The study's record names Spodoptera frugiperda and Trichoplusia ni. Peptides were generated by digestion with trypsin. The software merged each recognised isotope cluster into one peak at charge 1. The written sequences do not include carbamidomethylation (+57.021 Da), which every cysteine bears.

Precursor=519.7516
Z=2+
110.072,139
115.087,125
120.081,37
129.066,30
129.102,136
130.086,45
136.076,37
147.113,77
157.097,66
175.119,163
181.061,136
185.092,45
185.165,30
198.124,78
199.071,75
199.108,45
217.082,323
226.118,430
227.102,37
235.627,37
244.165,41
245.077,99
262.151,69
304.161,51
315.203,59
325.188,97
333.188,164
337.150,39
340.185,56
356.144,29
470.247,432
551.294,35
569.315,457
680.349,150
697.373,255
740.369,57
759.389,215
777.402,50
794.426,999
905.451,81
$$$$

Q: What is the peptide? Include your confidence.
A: DEPQVHASR (99%)

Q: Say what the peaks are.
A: 110.07 = Imm-H, 175.12 = y1, 198.12 = int. PQ-CO, 199.11 = int. EP-CO, 217.08 = a2, 226.12 = int. PQ, 227.10 = int. EP, 235.63 = y4(2+), 245.08 = b2, 262.15 = y2, 325.19 = int. PQV, 333.19 = y3, 340.19 = y6-H2O(2+), 470.25 = y4, 569.32 = y5, 680.35 = y6-NH3, 697.37 = y6, 777.40 = y7-NH3, 794.43 = y7, 905.45 = y8-H2O

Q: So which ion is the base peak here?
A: At m/z 794.426 the ion is y7, which denotes the last 7 residues (PQVHASR), charge 1+.

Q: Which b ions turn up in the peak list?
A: b2.